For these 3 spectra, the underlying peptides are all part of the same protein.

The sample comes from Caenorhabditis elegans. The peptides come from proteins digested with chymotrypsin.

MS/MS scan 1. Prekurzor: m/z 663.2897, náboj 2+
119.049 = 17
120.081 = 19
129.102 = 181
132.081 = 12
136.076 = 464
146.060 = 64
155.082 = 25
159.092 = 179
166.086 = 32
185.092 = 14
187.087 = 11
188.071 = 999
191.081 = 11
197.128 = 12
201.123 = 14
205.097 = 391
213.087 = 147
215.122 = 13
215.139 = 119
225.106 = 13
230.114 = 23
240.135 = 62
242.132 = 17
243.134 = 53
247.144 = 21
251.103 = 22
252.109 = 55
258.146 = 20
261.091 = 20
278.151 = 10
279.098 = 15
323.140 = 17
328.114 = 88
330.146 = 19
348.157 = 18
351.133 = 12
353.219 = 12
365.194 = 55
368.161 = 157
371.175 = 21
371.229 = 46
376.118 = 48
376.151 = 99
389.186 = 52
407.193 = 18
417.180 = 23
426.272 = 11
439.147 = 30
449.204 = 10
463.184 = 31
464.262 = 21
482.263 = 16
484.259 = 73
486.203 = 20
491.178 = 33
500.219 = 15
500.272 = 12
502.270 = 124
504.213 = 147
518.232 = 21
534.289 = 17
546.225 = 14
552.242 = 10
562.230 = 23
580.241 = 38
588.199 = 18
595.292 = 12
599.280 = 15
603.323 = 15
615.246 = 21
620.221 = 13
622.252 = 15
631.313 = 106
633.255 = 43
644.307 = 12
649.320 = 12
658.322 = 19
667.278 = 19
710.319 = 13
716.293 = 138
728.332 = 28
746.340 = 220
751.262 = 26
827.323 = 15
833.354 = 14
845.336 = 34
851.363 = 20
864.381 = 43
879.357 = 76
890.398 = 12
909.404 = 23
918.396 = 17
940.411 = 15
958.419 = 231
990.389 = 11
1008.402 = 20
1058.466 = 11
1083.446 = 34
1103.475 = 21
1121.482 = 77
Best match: LEKMEDPDYW
How sure: secure, 99%
Next best: nothing close
Peak labels:
Y immonium 136.08
W immonium 159.09
int(DP-CO) 185.09
y1-H2O 187.09
y1 205.10
int(DP) 213.09
a2 215.14
int(EK-H2O) 240.14
b2 243.13
int(DY-CO) 251.10
int(EK) 258.15
int(ME) 261.09
int(DY) 279.10
int(DPD) 328.11
b3-H2O 353.22
y2 368.16
int(EKM-H2O) 371.18
b3 371.23
int(MED) 376.12
int(PDY) 376.15
int(EKM) 389.19
b4-H2O 484.26
int(DPDY) 491.18
b4 502.27
int(KMED) 504.21
int(EKME) 518.23
b9-H2O²⁺ 552.24
y4-H2O 562.23
y4 580.24
b5 631.31
b6-H2O 728.33
b6 746.34
b8-H2O 940.41
b8 958.42
y8 1083.45
b9-H2O 1103.48
b9 1121.48

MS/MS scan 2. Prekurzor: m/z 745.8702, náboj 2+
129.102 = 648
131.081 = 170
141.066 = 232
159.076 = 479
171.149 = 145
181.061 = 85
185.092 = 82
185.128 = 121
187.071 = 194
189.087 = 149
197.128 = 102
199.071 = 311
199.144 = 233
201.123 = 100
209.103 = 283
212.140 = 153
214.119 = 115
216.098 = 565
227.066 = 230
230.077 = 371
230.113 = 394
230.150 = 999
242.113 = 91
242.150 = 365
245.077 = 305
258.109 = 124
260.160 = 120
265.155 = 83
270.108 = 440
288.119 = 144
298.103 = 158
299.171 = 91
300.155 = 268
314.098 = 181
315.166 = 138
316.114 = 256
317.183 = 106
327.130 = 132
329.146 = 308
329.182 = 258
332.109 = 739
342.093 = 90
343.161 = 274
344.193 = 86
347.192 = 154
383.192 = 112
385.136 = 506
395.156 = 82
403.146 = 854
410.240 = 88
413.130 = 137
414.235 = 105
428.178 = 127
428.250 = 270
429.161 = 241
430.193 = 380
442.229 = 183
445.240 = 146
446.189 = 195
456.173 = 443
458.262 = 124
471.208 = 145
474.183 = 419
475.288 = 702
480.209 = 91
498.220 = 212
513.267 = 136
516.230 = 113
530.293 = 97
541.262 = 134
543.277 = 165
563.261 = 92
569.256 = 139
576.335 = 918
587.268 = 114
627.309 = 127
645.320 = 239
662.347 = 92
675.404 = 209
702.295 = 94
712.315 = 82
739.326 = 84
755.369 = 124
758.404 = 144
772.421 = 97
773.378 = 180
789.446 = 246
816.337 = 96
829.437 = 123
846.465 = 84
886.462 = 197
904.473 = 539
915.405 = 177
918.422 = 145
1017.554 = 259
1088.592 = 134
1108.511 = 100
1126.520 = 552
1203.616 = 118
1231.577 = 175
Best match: ASEDALDNVTKSQL
How sure: secure, 99%
Next best: nothing close
Peak labels:
a2 131.08
b2-H2O 141.07
b2 159.08
y2-H2O 242.15
y2 260.16
b3-H2O 270.11
b3 288.12
int(EDA-H2O) 298.10
int(TKS-H2O) 299.17
int(DAL) 300.16
int(SED-H2O) 314.10
int(NVT) 315.17
int(EDA) 316.11
int(TKS) 317.18
int(DNV) 329.15
y3-H2O 329.18
int(SED) 332.11
int(LDN) 343.16
int(KSQ) 344.19
y3 347.19
b4-H2O 385.14
b4 403.15
int(DNVT) 430.19
int(LDNV) 442.23
int(TKSQ) 445.24
a5 446.19
b5-H2O 456.17
y4-NH3 458.26
b5 474.18
y4 475.29
b6-H2O 569.26
y5 576.34
b6 587.27
y6 675.40
b7 702.30
y7-NH3 772.42
y7 789.45
b8 816.34
y8-H2O 886.46
y8 904.47
b9 915.41
y9 1017.55
y10 1088.59
y11 1203.62
b12 1231.58

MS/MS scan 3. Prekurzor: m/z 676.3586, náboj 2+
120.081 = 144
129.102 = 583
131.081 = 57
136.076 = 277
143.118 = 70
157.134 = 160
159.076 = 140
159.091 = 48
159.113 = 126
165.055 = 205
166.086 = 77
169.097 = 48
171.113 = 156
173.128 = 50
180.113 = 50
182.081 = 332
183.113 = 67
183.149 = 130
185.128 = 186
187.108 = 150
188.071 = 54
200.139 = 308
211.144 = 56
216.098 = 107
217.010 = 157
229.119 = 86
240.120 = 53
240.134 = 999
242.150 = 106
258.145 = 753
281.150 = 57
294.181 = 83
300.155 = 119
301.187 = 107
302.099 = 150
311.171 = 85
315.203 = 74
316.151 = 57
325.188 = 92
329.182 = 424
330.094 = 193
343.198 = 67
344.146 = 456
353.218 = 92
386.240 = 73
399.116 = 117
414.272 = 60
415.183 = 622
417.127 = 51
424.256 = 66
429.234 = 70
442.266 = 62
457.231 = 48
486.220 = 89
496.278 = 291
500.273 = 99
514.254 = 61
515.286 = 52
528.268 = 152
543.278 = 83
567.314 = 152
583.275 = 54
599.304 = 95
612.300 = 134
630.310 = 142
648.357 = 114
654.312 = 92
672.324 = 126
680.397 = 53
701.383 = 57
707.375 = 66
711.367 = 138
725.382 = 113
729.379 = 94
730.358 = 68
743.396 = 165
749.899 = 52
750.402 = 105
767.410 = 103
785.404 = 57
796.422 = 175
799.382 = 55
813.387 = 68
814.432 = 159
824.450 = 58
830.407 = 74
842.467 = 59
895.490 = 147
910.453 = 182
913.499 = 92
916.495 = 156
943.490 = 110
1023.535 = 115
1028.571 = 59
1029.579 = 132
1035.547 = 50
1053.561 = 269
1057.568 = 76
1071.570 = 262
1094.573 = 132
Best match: ASVAIDDIAKSVY
How sure: secure, 99%
Next best: nothing close
Peak labels:
a2 131.08
Y immonium 136.08
b2 159.08
y1 182.08
b3-H2O 240.13
b3 258.15
y2 281.15
int(AID) 300.16
a4 301.19
b4-H2O 311.17
int(KSV) 315.20
b4 329.18
int(IDD) 344.15
int(AKSV) 386.24
a5 414.27
int(AIDD) 415.18
b5-H2O 424.26
b5 442.27
int(IDDI) 457.23
y4 496.28
y5 567.31
b7-H2O 654.31
b7 672.32
y6 680.40
b8 785.40
y8 910.45
y9 1023.54
b11-H2O 1053.56
b11 1071.57
y10 1094.57

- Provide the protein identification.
  Ribosome biogenesis protein BOP1 homolog (Y48B6A.1, Q9U2A9).

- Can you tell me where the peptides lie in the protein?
  LEKMEDPDYW (99-108), ASEDALDNVTKSQL (211-224), ASVAIDDIAKSVY (476-488).

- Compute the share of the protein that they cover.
  The coverage comes to 37 of 674 residues, or 5%.